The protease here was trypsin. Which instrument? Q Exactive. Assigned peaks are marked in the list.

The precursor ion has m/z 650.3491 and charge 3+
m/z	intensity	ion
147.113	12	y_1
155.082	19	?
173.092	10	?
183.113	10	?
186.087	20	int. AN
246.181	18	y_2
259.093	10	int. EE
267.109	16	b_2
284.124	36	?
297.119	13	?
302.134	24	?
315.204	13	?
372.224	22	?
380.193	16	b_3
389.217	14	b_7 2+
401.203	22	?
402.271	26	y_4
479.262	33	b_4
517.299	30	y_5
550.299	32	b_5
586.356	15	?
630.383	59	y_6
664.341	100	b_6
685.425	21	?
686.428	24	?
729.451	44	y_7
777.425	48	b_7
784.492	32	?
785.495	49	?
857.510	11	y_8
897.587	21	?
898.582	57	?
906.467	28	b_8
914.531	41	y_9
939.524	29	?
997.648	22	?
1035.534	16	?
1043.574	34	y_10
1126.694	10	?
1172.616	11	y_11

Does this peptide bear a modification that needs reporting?
Modifications to report: none.

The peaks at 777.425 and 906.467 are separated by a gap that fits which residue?
Observed 129.042, residue mass 129.043, matched to glutamate (E).

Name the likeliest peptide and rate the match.
HEIVANLEEGQVIDGVVK
Estimated probability: 99%
Likely co-fragmented peptide: ATEVIVVTIGPAK [z=2] - b_2 173.092, b_3 302.134, y_3 315.204, y_4 372.224, b_4 401.203, y_6 586.356, y_7 685.425, y_8 784.492